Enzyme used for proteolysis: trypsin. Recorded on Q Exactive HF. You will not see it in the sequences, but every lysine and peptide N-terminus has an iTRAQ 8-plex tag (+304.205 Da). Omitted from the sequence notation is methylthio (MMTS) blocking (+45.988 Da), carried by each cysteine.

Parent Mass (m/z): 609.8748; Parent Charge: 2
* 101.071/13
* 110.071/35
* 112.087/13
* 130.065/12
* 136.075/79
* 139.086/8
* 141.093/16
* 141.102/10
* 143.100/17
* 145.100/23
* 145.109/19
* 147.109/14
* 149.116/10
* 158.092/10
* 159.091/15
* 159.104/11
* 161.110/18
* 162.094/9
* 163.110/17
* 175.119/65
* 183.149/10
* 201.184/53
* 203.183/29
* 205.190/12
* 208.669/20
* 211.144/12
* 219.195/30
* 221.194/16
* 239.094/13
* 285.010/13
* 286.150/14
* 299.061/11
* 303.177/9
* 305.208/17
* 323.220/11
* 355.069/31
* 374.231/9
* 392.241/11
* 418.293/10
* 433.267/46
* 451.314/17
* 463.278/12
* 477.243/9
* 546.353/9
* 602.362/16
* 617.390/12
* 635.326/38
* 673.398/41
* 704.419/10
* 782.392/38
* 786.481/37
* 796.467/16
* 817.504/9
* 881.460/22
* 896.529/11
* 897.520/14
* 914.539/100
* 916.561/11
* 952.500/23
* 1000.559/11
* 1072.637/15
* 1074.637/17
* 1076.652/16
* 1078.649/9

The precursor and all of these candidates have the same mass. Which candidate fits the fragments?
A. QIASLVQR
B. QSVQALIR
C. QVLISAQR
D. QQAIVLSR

A fits best. Compare the matched b and y ions: 11 for A, 3 for B, 5 for C and 3 for D.

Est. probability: 99%
Fragment annotation: 101.071 (immonium Q), 112.087 (immonium R-NH3), 158.092 (y1-NH3), 175.119 (y1), 286.150 (y2-NH3), 303.177 (y2), 433.267 (b1), 546.353 (b2), 602.362 (y5), 617.390 (b3), 673.398 (y6), 704.419 (b4), 786.481 (y7), 817.504 (b5), 916.561 (b6)